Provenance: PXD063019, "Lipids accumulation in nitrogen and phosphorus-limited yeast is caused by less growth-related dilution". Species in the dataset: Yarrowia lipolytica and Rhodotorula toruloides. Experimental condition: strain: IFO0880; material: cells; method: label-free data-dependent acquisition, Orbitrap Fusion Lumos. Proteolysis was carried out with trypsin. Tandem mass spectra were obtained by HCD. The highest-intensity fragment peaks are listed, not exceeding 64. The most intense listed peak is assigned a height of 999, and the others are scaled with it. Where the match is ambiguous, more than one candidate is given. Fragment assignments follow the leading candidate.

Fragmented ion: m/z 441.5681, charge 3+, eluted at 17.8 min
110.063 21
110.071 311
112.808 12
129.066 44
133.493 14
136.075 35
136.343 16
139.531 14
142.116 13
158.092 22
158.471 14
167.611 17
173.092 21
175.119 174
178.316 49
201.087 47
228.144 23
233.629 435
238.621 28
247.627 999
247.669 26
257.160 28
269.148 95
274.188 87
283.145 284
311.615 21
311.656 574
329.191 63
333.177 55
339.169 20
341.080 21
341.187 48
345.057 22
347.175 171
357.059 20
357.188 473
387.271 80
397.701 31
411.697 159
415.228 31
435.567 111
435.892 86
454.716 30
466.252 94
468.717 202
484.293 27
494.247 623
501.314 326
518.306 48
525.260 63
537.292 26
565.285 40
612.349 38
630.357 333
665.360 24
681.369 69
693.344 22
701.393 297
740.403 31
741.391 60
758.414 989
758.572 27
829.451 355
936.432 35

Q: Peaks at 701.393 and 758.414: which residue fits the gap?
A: The separation is 57.021, consistent with glycine (G) at residue mass 57.021.

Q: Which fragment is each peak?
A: y1 +R (175.119), y2 +V (274.188), y3 +L (387.271), y4 +N (501.314), y5 +E (630.357), y6 +A (701.393), y7 +G (758.414), y8 +A (829.451), y8^2 (415.228), b2 +RA (228.144), b3 +E (357.188), b4 +H (494.247), b4^2 (247.627), b5 +A (565.285), b5^2 (283.145), b6^2 +G (311.656), b7 +A (693.344), b7^2 (347.175), b8^2 +E (411.697), b9 +N (936.432), b9^2 (468.717), b10^2 +L (525.260), y1-17 (158.092), y2-17 (257.160), y5-18 (612.349), y7-18 (740.403), y7-17 (741.391), b4-18^2 (238.621), a3 (329.191), a4 (466.252), a5 (537.292), precursor-18^3 (435.567), precursor-17^3 (435.892), internal-AG (129.066), internal-AE-28 (173.092), internal-AE (201.087), imm(H) (110.071)

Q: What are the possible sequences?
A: RAEHAGAENLVR [0.99]

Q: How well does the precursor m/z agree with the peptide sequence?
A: theoretical_mz=441.5690; error=-2.0 ppm.